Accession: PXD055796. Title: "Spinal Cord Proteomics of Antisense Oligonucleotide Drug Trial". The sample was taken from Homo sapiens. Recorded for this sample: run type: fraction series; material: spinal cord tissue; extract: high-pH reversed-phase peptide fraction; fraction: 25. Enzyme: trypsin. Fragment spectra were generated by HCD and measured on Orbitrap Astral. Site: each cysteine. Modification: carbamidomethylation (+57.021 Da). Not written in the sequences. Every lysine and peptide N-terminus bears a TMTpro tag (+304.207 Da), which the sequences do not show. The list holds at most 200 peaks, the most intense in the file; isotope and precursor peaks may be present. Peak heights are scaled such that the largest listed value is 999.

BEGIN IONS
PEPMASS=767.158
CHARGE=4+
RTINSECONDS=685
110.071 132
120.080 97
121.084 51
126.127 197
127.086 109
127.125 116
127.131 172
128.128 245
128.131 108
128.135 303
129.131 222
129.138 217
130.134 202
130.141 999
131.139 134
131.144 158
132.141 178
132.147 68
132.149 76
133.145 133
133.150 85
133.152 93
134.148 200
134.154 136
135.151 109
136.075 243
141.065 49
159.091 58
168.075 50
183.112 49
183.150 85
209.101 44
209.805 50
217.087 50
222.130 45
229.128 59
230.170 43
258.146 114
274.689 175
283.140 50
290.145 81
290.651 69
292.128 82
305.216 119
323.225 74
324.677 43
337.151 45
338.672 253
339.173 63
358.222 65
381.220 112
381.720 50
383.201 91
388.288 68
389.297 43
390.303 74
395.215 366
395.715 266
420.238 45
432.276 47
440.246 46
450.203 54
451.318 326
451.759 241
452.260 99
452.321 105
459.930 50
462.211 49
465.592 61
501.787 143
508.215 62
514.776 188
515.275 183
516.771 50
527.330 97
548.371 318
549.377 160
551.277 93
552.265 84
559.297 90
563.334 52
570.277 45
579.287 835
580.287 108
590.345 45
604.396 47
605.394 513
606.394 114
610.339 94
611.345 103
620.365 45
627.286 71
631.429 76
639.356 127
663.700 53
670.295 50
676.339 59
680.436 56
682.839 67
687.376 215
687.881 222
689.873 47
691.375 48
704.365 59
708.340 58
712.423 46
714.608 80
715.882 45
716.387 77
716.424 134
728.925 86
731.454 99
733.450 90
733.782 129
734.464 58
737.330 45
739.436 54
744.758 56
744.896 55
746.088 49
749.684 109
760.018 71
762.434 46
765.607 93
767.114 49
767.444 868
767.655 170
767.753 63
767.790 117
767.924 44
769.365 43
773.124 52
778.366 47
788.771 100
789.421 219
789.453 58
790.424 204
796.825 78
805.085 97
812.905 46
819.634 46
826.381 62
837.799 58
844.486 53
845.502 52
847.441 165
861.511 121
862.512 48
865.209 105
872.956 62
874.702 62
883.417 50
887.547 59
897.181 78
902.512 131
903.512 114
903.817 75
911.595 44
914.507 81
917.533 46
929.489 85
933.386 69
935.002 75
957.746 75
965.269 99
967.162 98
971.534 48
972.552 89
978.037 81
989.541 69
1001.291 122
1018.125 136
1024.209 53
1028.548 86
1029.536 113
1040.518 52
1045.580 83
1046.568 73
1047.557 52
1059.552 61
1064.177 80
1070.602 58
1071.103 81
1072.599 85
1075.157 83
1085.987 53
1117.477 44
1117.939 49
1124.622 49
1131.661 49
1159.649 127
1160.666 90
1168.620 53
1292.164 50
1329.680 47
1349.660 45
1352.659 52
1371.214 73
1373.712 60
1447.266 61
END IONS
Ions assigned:
m/z 120.080: imm. F
m/z 126.127: tag reporter
m/z 127.125: tag reporter
m/z 127.131: tag reporter
m/z 128.128: tag reporter
m/z 128.131: tag reporter
m/z 128.135: tag reporter
m/z 129.131: tag reporter
m/z 129.138: tag reporter
m/z 130.134: tag reporter
m/z 130.141: tag reporter
m/z 131.139: tag reporter
m/z 131.144: tag reporter
m/z 132.141: tag reporter
m/z 132.147: tag reporter
m/z 132.149: tag reporter
m/z 133.145: tag reporter
m/z 133.150: tag reporter
m/z 133.152: tag reporter
m/z 134.148: tag reporter
m/z 134.154: tag reporter
m/z 135.151: tag reporter
m/z 136.075: imm. Y
m/z 258.146: ISG internal
m/z 274.689: y2^2
m/z 283.140: QGP internal
m/z 305.216: cleaved tag
m/z 451.318: y1
m/z 452.321: y1 iso1
m/z 548.371: y2
m/z 549.377: y2 iso1
m/z 579.287: b2
m/z 580.287: b2 iso1
m/z 605.394: y3
m/z 606.394: y3 iso1
m/z 610.339: y10^2
m/z 676.339: b3
m/z 687.376: y12^2
m/z 687.881: y12^2 iso1
m/z 715.882: y13^2
m/z 716.387: y13^2 iso1
m/z 716.424: y4-NH3
m/z 733.450: y4
m/z 789.421: b4
m/z 790.424: b4 iso1
m/z 844.486: y6-NH3
m/z 861.511: y6
m/z 862.512: y6 iso1
m/z 902.512: b5
m/z 903.512: b5 iso1
m/z 971.534: b6-H2O
m/z 989.541: b6
m/z 1028.548: b7-H2O
m/z 1029.536: b7-NH3
m/z 1046.568: b7
m/z 1159.649: b8
Candidate: CNPIISGLYQGAGGPGPGGFGAQGPK [near certain]
Monoisotopic mass: 3064.6050 Da; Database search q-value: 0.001; Species: Homo sapiens; Neutral mass: 3064.603 Da; Residues whose order the peaks leave open: C1-N2, Y9-G13, P15-G16, P17-F20, G21-A22